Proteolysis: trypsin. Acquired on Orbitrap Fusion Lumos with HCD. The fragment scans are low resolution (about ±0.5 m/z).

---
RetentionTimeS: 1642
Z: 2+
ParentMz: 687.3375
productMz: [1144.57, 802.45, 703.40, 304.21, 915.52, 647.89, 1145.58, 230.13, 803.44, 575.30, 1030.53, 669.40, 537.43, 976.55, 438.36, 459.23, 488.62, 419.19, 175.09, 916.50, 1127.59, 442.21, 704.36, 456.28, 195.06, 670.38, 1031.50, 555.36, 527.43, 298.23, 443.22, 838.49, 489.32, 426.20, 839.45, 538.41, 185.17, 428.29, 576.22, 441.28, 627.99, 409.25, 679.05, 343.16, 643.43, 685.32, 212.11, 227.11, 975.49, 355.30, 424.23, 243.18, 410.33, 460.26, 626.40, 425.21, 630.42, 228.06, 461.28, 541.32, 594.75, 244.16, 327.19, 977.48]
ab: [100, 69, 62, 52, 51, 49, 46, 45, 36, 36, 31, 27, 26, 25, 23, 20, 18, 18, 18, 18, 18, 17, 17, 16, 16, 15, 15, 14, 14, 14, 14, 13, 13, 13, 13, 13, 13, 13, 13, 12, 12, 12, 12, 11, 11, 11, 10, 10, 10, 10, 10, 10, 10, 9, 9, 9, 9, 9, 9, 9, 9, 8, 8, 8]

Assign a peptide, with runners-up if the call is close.
TQNDLVQGVDER
How sure: very strong
Other candidates: none in contention

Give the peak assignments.
175.09  y1
304.21  y2
419.19  y3
575.30  y5
703.40  y6
802.45  y7
915.52  y8
1030.53  y9
1144.57  y10
230.13  b2
459.23  b4
685.32  y6-H2O
1127.59  y10-NH3
212.11  b2-H2O
327.19  b3-NH3
441.28  b4-H2O
442.21  b4-NH3
838.49  b8-H2O
576.22  y5 M+1
704.36  y6 M+1
803.44  y7 M+1
916.50  y8 M+1
1031.50  y9 M+1
1145.58  y10 M+1

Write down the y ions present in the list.
y1, y2, y3, y5, y6, y7, y8, y9 and y10.

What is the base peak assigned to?
That peak, m/z 1144.57, is y10: the last 10 residues (NDLVQGVDER), charge 1+.